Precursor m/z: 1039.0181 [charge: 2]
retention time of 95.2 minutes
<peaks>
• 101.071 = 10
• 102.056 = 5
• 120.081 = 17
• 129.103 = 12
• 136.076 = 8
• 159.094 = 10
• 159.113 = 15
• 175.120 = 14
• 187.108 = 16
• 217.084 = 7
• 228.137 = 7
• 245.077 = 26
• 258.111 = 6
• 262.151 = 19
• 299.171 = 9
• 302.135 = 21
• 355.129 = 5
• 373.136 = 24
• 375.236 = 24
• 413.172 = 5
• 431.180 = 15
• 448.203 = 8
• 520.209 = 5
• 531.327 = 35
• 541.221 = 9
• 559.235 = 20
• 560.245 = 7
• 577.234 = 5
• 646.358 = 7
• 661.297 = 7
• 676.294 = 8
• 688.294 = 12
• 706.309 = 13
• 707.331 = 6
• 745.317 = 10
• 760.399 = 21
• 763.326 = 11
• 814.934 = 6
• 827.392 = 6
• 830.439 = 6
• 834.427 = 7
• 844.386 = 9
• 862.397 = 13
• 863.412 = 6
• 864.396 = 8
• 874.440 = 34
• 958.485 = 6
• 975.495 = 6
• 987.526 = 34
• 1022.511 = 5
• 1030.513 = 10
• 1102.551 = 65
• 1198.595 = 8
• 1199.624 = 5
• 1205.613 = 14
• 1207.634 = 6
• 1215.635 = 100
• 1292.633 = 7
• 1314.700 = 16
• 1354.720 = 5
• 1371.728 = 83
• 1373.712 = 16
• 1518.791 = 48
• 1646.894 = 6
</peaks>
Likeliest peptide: SVDEQFGVLDLNNDGVLSR
Estimated confidence: secure, 99%
PTMs: none
Calculated mass: 2076.0124 Da
Intensity explained: 80%
Bond coverage: 16 of 18
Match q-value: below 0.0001
Stretches of unproven order: S1-V2, G15-V16
Matched peaks:
<peaks>
• 101.071 = 10 [Q immonium]
• 102.056 = 5 [E immonium]
• 120.081 = 17 [F immonium]
• 129.103 = 12 [none]
• 136.076 = 8 [none]
• 159.094 = 10 [none]
• 159.113 = 15 [a2]
• 175.120 = 14 [y1]
• 187.108 = 16 [b2]
• 217.084 = 7 [DE-CO internal]
• 228.137 = 7 [LN internal]
• 245.077 = 26 [DE internal]
• 258.111 = 6 [EQ internal]
• 262.151 = 19 [y2]
• 299.171 = 9 [none]
• 302.135 = 21 [b3]
• 355.129 = 5 [none]
• 373.136 = 24 [DEQ internal]
• 375.236 = 24 [y3]
• 413.172 = 5 [b4-H2O]
• 431.180 = 15 [b4]
• 448.203 = 8 [none]
• 520.209 = 5 [DEQF internal]
• 531.327 = 35 [y5]
• 541.221 = 9 [b5-H2O]
• 559.235 = 20 [b5]
• 560.245 = 7 [none]
• 577.234 = 5 [none]
• 646.358 = 7 [y6]
• 661.297 = 7 [none]
• 676.294 = 8 [none]
• 688.294 = 12 [b6-H2O]
• 706.309 = 13 [b6]
• 707.331 = 6 [none]
• 745.317 = 10 [b7-H2O]
• 760.399 = 21 [y7]
• 763.326 = 11 [b7]
• 814.934 = 6 [y15-H2O++]
• 827.392 = 6 [none]
• 830.439 = 6 [none]
• 834.427 = 7 [none]
• 844.386 = 9 [b8-H2O]
• 862.397 = 13 [b8]
• 863.412 = 6 [none]
• 864.396 = 8 [none]
• 874.440 = 34 [y8]
• 958.485 = 6 [none]
• 975.495 = 6 [none]
• 987.526 = 34 [y9]
• 1022.511 = 5 [none]
• 1030.513 = 10 [parent-NH3++]
• 1102.551 = 65 [y10]
• 1198.595 = 8 [none]
• 1199.624 = 5 [none]
• 1205.613 = 14 [none]
• 1207.634 = 6 [none]
• 1215.635 = 100 [y11]
• 1292.633 = 7 [none]
• 1314.700 = 16 [y12]
• 1354.720 = 5 [none]
• 1371.728 = 83 [y13]
• 1373.712 = 16 [none]
• 1518.791 = 48 [y14]
• 1646.894 = 6 [none]
</peaks>

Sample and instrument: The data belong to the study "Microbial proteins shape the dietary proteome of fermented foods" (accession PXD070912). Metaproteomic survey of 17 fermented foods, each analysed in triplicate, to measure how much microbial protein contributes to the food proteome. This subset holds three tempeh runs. Proteins were cut into peptides with trypsin. Fragmentation was carried out by HCD, with Orbitrap Exploris 480 as the instrument.